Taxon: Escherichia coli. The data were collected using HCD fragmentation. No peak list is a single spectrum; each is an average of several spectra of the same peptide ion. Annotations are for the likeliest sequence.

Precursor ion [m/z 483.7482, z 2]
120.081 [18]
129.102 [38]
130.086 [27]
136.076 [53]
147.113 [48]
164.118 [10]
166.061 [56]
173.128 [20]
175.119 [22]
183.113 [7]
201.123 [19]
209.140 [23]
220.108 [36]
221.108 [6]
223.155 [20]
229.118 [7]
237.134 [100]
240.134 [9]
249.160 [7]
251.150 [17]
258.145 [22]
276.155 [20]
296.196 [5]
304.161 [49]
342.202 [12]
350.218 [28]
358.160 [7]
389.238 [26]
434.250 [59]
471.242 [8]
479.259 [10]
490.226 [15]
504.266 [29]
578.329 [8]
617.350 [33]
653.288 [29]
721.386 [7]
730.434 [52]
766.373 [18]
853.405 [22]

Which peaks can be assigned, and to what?
136.076 [imm. Y], 173.128 [a2], 175.119 [y1], 183.113 [b2-H2O], 201.123 [b2], 296.196 [b3-H2O], 304.161 [y2], 490.226 [y4], 653.288 [y5], 766.373 [y6], 853.405 [y7]

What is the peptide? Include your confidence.
- LSLYADER, high, 99%

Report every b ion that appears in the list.
b2.

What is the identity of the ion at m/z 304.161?
m/z 304.161 is identified as y2, representing the last 2 residues (ER), charge 1+.

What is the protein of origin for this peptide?
RecBCD enzyme subunit RecD (recD, P04993), residues 577 to 584.